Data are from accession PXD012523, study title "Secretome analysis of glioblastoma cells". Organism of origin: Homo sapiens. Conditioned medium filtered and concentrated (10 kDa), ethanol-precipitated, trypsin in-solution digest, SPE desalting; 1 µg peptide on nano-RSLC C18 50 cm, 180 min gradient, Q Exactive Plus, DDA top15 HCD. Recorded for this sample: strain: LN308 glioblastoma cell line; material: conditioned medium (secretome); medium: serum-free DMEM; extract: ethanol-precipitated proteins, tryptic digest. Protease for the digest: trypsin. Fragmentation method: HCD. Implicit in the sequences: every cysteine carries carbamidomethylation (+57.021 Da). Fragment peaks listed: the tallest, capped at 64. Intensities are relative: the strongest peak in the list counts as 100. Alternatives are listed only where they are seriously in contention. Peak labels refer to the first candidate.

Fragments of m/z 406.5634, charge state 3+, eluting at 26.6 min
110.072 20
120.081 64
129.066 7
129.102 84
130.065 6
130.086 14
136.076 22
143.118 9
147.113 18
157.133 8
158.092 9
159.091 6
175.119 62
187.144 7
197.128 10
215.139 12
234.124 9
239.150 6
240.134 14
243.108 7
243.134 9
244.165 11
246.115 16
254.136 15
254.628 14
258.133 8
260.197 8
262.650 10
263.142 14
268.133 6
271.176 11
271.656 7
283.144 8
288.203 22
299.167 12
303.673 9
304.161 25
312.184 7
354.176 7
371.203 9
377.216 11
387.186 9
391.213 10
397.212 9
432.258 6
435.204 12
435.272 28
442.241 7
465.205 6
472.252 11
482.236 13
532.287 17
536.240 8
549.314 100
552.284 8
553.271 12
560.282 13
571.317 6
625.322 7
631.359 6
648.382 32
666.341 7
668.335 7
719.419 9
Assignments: y1 +R at 175.119 | y2 +L at 288.203 | y3 +F at 435.272 | y4 +N at 549.314 | y5 +V at 648.382 | y6 +A at 719.419 | b3 +QKN at 371.203 | y1-NH3 at 158.092 | y2-NH3 at 271.176 | y4-NH3 at 532.287 | y5-NH3 at 631.359 | b2-H2O at 239.150 | b2-NH3 at 240.134 | b2-H2O^2+ at 120.081 | b3-NH3 at 354.176 | b4-NH3 at 482.236 | b5-H2O at 552.284 | b5-NH3 at 553.271 | int. NQ at 243.108 | int. KNQA at 442.241
Assignment: QKNQAVNFLR - 0.99
Calculated monoisotopic mass: 1216.6677 Da; Precursor mass error: +0.6 ppm; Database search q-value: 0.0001; Protein's organism: Homo sapiens